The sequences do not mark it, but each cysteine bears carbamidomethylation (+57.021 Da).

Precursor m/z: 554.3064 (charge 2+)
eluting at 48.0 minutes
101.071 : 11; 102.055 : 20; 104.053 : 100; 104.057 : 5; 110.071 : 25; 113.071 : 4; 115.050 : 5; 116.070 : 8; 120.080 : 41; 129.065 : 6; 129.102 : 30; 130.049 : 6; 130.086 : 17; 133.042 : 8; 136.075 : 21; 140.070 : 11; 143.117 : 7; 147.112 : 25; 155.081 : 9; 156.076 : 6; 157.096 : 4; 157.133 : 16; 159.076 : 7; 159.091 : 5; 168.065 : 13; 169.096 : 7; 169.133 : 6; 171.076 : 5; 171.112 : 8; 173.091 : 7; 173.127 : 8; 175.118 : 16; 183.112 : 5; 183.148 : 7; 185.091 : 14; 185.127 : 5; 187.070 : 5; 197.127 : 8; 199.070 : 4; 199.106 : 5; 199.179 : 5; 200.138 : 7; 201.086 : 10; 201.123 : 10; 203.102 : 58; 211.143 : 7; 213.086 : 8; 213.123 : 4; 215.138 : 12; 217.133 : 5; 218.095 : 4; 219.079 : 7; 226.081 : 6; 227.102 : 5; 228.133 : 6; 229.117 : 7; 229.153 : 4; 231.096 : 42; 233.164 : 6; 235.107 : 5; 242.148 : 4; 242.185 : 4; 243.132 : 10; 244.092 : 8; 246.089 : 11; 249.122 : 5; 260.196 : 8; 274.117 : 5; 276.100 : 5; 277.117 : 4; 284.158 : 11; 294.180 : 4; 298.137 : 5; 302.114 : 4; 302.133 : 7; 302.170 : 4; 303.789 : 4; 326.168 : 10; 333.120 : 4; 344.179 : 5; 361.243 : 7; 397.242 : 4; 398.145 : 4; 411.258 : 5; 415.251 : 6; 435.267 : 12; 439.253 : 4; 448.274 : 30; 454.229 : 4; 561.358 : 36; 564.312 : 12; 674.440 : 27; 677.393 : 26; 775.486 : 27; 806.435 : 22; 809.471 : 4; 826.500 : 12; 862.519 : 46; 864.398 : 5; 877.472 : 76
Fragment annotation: 104.053: Imm-M, 862.519: y8, 561.358: y5, 448.274: y4, 129.102: y1-H2O, 674.440: y6, 775.486: y7, 147.112: y1, 130.086: y1-NH3, 246.089: b3, 284.158: int STI-H2O, 260.196: y2, 361.243: y3, 415.251: int STII, 276.100: int GMS, 115.050: b2, 302.170: int STI, 333.120: b4, 242.185: y2-H2O, 218.095: a3
Candidate peptides: {"GGMSTIISTLK": "99%"}
Molecular formula: C47H86N12O16S
Error: -2.1 ppm
Cleavages seen: 9 of 10
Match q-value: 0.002
Source protein: Amine oxidase (LOC116296883, A0A6P8HWT9)
Protein positions: 285-295
Measured neutral mass: 1106.598 Da

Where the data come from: The origin of the sample is Actinia fragacea. Recorded for this sample: extract: SDT buffer protein extract, trypsin digest. Protease used: trypsin. The peptide ions were fragmented by HCD; the mass spectrometer was Q Exactive HF.